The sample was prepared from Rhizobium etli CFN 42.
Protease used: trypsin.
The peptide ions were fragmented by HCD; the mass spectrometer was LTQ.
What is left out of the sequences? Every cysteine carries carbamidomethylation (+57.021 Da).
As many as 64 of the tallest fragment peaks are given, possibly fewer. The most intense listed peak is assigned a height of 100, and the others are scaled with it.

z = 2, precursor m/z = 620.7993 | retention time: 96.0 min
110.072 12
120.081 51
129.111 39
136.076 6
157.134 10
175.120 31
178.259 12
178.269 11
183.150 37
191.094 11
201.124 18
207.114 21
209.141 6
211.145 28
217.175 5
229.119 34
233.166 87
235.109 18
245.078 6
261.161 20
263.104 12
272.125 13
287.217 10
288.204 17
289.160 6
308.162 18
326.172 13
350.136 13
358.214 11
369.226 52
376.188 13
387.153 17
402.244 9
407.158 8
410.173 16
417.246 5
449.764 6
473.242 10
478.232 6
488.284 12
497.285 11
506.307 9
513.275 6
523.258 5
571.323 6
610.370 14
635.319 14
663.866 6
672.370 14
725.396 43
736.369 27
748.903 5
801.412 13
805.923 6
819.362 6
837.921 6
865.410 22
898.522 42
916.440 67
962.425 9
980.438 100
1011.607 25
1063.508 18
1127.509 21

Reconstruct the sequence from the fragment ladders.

The precursor m/z of 620.7993 at charge 2+ translates to a neutral mass of 1239.584 Da.

Reading the y ions from the C-terminus, with water plus a proton (19.018) as the start:
y1 175.120: +156.102 = R
y2 288.204: +113.084 = L/I
y3 417.246: +129.042 = E
y4 488.284: +71.038 = A
y5 635.319: +147.035 = M(+15.99)
y6 736.369: +101.050 = T
y7 865.410: +129.041 = E
y8 980.438: +115.028 = D
y9 1127.509: +147.071 = F
Beyond the last y ion, up to the whole peptide (MH+): 113.08 = L/I

Starting from a proton (1.007), the b series reads from the N-terminus:
b2 261.161: +260.154 = possibly F + L/I (order not shown)
b3 376.188: +115.027 = D

Peptide match LFDETM[Oxidation]AELR; calc. mass 1239.581 Da. The steps do not tell L from I, so the letters chosen there are not shown by the ladders.

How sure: high
Identified fragments:
y1	175.120
y2	288.204
y3	417.246
y4	488.284
y5	635.319
y6	736.369
y7	865.410
y8	980.438
y9	1127.509
b2	261.161
b3	376.188
y5-CH4SO	571.323
y6-CH4SO	672.370
y7-CH4SO	801.412
y8-CH4SO	916.440
y8-H2O	962.425
y9-CH4SO	1063.508
a2	233.166
Imm-F	120.081